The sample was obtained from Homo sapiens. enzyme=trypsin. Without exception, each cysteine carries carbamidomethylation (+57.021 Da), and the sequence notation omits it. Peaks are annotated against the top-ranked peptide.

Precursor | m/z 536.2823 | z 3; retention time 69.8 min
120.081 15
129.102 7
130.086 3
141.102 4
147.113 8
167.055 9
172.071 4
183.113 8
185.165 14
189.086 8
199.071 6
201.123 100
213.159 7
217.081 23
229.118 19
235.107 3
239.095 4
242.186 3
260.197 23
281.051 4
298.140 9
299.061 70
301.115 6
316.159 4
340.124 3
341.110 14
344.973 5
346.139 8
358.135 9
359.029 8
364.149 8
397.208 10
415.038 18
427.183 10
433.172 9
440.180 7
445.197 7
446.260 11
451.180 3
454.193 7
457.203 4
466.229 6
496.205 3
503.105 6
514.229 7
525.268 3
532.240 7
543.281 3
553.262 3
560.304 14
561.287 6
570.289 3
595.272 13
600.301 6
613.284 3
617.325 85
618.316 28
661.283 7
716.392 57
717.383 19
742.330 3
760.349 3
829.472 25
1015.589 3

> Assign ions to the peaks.
* 120.08 = imm. F
* 129.10 = y1-H2O
* 130.09 = y1-NH3
* 147.11 = y1
* 172.07 = internal GN
* 185.17 = internal VI-CO
* 189.09 = internal SE-CO
* 199.07 = internal SE-H2O
* 201.12 = a2
* 213.16 = internal VI
* 217.08 = internal SE
* 229.12 = b2
* 235.11 = internal FS
* 242.19 = y2-H2O
* 260.20 = y2
* 298.14 = b3-H2O
* 301.12 = internal NGE
* 346.14 = internal SEF-H2O
* 358.14 = internal GNGE
* 364.15 = internal SEF
* 427.18 = b4-H2O
* 445.20 = b4
* 446.26 = y4
* 451.18 = internal SEFS
* 543.28 = y5-NH3
* 560.30 = y5
* 600.30 = y6-NH3
* 617.33 = y6
* 661.28 = b6-H2O
* 716.39 = y7
* 760.35 = b7-H2O
* 829.47 = y8
* 1015.59 = y10

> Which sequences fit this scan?
DLSEFSVIVGNGEIK (99%)

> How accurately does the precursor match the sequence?
The calculated value is m/z 536.2823, and the resulting error is 0.0 ppm.